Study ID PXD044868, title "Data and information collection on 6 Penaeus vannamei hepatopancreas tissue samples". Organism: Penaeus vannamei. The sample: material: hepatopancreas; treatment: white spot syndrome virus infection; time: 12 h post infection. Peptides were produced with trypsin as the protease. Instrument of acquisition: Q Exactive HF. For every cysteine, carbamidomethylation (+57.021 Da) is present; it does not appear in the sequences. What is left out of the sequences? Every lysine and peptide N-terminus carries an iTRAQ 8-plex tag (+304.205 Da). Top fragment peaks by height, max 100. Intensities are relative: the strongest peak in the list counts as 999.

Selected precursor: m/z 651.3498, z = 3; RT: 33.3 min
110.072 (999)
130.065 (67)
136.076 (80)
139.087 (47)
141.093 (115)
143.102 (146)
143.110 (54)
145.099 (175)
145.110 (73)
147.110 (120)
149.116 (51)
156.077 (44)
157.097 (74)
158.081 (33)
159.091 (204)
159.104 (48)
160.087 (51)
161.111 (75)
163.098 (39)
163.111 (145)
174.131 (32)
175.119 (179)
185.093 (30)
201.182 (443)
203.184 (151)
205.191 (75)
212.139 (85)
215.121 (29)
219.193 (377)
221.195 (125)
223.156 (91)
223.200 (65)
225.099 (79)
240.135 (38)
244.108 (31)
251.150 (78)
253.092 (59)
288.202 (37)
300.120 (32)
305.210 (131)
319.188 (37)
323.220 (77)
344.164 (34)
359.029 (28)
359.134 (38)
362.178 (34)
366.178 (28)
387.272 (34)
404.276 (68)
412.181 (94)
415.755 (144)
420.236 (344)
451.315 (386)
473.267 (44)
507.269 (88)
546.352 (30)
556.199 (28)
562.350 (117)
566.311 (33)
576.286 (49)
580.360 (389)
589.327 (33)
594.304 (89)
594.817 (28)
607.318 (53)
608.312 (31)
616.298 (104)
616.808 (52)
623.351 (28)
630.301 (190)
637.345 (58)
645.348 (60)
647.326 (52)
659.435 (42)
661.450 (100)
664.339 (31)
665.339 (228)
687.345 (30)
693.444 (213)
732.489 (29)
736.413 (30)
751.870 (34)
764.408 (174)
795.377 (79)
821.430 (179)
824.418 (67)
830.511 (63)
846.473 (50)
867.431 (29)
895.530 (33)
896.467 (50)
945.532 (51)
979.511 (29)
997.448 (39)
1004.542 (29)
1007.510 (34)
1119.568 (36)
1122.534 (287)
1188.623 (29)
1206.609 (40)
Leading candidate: DSSAVGWDHIEK
Chance of being right: 0.99
Calculated mass: 1951.0261 Da | Error: +0.8 ppm | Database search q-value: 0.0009 | Protein match: Src substrate protein (C7M84_000659, A0A423TVW1) | Organism: Penaeus vannamei | Observed mass: 1951.028 Da
Assigned peaks:
110.07	Imm-H
580.36	y2
451.32	y1
420.24	b1
1122.53	b8
665.34	b4
693.44	y3
159.09	Imm-W
630.30	b9++
821.43	b6
764.41	b5
415.76	y4++
305.21	whole tag
562.35	y2-H2O
223.16	int(HI-CO)
594.30	b3
507.27	b2
225.10	int(DH-CO)
251.15	int(HI)
157.10	int(VG)
830.51	y4
645.35	p-H2O+++
253.09	int(DH)
637.35	a4
647.33	b4-H2O
945.53	y5
576.29	b3-H2O
473.27	y5++
359.13	int(GWD)
1007.51	b7
566.31	y6++
244.11	int(GW)
736.41	a5
979.51	a7
1188.62	y7
366.18	int(DHI)
594.82	y7++